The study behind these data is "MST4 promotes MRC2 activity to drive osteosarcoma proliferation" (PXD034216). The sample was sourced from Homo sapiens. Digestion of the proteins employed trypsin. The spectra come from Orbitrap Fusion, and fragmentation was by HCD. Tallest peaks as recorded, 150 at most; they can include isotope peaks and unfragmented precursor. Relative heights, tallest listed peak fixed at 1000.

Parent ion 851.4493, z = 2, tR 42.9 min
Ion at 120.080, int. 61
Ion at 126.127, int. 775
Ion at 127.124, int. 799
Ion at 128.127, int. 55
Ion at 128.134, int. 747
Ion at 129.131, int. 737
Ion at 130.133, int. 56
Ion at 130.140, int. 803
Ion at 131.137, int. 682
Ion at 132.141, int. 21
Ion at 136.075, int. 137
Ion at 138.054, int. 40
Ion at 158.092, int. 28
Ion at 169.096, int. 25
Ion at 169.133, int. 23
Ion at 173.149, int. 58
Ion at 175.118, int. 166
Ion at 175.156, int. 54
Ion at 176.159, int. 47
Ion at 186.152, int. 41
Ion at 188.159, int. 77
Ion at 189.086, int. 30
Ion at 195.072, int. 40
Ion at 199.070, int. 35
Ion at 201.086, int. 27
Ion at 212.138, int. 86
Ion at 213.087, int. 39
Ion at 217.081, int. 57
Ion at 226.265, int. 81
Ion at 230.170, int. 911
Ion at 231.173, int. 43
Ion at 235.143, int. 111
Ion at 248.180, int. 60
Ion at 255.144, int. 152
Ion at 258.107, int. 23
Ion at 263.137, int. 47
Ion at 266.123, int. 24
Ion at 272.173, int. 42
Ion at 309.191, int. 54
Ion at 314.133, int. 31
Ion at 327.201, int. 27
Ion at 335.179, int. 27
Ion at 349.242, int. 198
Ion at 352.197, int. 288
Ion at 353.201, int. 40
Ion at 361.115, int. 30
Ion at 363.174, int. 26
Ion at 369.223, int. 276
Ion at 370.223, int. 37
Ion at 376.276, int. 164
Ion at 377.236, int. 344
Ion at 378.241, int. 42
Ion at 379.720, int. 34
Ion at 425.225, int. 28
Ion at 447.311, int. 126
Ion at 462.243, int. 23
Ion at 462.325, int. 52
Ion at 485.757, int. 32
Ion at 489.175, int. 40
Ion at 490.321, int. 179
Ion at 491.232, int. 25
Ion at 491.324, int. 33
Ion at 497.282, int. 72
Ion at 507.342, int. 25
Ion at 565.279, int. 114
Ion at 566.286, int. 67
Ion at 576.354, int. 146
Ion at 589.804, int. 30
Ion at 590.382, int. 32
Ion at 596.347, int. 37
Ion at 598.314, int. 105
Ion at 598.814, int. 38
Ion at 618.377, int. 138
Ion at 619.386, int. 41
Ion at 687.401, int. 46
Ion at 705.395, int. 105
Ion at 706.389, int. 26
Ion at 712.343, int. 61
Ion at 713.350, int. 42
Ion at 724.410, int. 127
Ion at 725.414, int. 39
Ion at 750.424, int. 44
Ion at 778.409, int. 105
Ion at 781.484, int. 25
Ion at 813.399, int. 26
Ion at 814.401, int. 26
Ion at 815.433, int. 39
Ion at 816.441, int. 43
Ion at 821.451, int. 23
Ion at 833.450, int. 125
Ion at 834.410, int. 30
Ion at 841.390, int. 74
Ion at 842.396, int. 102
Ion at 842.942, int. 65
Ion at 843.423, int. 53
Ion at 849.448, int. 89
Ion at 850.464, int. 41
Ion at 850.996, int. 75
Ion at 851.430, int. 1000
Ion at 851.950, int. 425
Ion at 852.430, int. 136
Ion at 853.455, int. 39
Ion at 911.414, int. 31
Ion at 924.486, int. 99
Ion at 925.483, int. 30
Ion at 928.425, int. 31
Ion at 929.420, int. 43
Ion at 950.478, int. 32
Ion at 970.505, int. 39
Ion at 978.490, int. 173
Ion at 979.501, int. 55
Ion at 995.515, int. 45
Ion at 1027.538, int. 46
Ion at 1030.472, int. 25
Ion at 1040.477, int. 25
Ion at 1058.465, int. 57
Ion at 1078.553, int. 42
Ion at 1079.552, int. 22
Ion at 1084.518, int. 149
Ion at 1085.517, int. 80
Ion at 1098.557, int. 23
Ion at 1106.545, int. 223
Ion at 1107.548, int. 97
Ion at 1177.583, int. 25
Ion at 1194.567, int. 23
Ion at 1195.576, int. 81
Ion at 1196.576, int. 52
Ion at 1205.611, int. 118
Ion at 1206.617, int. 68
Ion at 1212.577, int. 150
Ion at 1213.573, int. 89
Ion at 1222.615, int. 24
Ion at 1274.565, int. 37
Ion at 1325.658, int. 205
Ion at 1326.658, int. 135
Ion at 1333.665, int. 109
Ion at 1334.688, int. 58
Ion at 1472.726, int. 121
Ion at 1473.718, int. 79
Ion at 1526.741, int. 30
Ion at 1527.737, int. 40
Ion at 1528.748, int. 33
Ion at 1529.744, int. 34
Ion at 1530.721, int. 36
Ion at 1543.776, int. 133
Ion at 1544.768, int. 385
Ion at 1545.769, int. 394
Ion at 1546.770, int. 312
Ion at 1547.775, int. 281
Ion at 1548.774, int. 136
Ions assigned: y1 +R 175.118, y2 +P 272.173, y3 +P 369.223, y4 +Q 497.282, y5 +V 596.347, y6 +Q 724.410, y7 +E 853.455, y8 +A 924.486, y9 +C[Carbamidomethyl] 1084.518, y10 +Q 1212.577, y11 +L 1325.658, b1 +[TMT6plex]-F 377.236, b2 +L 490.321, b3 +Q 618.377, b4 +C[Carbamidomethyl] 778.409, b5 +A 849.448, b6 +E 978.490, b7 +Q 1106.545, b8 +V 1205.611, b9 +Q 1333.665, y1-NH3 158.092, y2-NH3 255.144, y3-NH3 352.197, y10-H2O 1194.567, a1 349.242, a2 462.325, a3 590.382, a5 821.451, a7 1078.553, precursor-NH3 2+ 842.942, AE internal 201.086, EQ internal 258.107, C[Carbamidomethyl]AE internal 361.115, QC[Carbamidomethyl]AE internal 489.175, imm(F) 120.080, tag ion 230.170, reporter 126.127, reporter 127.124, reporter 128.127, reporter 128.134, reporter 129.131, reporter 130.133, reporter 130.140, reporter 131.137, reporter M+1 132.141, tag ion M+1 231.173, y3-NH3 M+1 353.201, y3 M+1 370.223, b1 M+1 378.241, b2 M+1 491.324, b3 M+1 619.386, y6 M+1 725.414, y8 M+1 925.483, b6 M+1 979.501, a7 M+1 1079.552, y9 M+1 1085.517, b7 M+1 1107.548, b8 M+1 1206.617, y10 M+1 1213.573, y11 M+1 1326.658
Call: [TMT6plex]-FLQC[Carbamidomethyl]AEQVQPPR - 99%
Cleavages seen: 11 of 11
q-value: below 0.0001
From protein: Coiled-coil-helix-coiled-coil-helix domain-containing protein 5 (CHCHD5, Q9BSY4)
Neutral mass: 1700.884 Da